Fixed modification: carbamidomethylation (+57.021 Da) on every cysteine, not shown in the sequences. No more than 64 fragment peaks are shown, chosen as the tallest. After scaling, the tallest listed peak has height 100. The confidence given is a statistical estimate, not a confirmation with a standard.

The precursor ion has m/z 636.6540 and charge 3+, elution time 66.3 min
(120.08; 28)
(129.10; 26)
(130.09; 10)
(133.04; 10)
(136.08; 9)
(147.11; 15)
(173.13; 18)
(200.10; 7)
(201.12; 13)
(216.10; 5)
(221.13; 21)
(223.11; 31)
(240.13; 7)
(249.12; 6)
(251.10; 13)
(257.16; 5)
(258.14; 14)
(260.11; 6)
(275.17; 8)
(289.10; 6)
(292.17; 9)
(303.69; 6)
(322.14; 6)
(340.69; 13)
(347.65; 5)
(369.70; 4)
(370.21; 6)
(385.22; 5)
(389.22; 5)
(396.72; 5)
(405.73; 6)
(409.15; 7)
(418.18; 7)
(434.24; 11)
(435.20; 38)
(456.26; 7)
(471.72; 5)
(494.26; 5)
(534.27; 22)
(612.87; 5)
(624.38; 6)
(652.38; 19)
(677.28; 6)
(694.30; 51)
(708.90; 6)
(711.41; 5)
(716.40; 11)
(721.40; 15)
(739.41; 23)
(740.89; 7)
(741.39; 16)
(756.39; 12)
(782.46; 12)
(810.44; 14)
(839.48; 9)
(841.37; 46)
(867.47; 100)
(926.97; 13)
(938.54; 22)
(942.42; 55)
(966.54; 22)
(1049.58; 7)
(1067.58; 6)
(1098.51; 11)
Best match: EVRAPVSAGVTFCVCQK
Estimated confidence: near certain
Molecular formula: C81H134N24O25S2; Theoretical neutral mass: 1906.9393 Da; Intensity explained: 78%; From protein: [histone H3]-trimethyl-L-lysine(4) demethylase (LOC113495873, A0A7E5VQQ5); Protein positions: 1121-1137; Species: Trichoplusia ni; Observed mass: 1906.940 Da; Residues whose order the peaks leave open: E1-R3, P5-V6
Explained peaks:
  120.08 immonium F
  129.10 y1-H2O
  130.09 y1-NH3
  133.04 immonium C(cam)
  147.11 y1
  201.12 a2
  216.10 internal SAG
  221.13 internal TF-CO
  249.12 internal TF
  257.16 y2-H2O
  258.14 y2-NH3
  260.11 internal CV
  275.17 y2
  289.10 internal CQ
  347.65 y5 2+
  370.21 b7 2+
  385.22 b3
  396.72 b8-H2O 2+
  405.73 b8 2+
  409.15 internal TFC
  418.18 y3-NH3
  434.24 b9 2+
  435.20 y3
  456.26 b4
  471.72 y7 2+
  534.27 y4
  624.38 a6
  652.38 b6
  677.28 y5-NH3
  694.30 y5
  711.41 a7
  721.40 b7-H2O
  739.41 b7
  782.46 a8
  810.44 b8
  839.48 a9
  841.37 y6
  867.47 b9
  938.54 a10
  942.42 y7
  966.54 b10
  1049.58 b11-H2O
  1067.58 b11
  1098.51 y9

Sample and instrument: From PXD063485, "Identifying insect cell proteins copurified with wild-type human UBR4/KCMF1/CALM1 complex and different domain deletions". The sample derives from Trichoplusia ni. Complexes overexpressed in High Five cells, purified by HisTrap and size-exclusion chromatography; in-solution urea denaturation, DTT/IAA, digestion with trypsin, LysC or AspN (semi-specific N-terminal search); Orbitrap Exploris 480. Experimental condition: strain: High Five cells; material: purified recombinant human UBR4/KCMF1/CALM1 complex with copurified insect proteins; extract: HisTrap affinity and size-exclusion purification. The protein sample was treated with trypsin for digestion. Peptides were fragmented with HCD and the spectra were recorded on Orbitrap Exploris 480.